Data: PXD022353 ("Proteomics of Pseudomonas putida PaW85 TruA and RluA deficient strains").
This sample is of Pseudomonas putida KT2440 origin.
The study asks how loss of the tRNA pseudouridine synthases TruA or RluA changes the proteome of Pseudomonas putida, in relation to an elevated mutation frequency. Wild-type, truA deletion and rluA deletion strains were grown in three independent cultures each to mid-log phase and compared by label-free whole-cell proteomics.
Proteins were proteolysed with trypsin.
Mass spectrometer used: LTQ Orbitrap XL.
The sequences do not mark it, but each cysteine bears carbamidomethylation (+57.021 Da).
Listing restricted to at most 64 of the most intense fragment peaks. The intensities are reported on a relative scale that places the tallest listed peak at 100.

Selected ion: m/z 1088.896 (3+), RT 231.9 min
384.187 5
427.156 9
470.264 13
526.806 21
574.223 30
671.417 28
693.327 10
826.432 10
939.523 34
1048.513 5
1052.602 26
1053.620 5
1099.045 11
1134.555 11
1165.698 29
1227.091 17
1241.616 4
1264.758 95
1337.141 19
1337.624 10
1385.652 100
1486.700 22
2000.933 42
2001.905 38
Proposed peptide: RLALDGAELILVPTANMTPYDFTCQVTVR
Reliability: 90%
Other contenders: -
Modified residues: only the fixed ones
Calculated mass: 3263.6683 Da
Protein's organism: Pseudomonas putida
Observed mass: 3263.666 Da
Residues the ladder does not order: R1-E8, P13-M17, P19-R29
Labelled peaks: 1385.652 -> y11, 1264.758 -> b12, 2000.933 -> y17, 939.523 -> b9, 1165.698 -> b11, 1052.602 -> b10, 1486.700 -> y12, 526.806 -> b10^2, 470.264 -> b9^2, 826.432 -> b8, 693.327 -> y11^2, 384.187 -> internal PTAN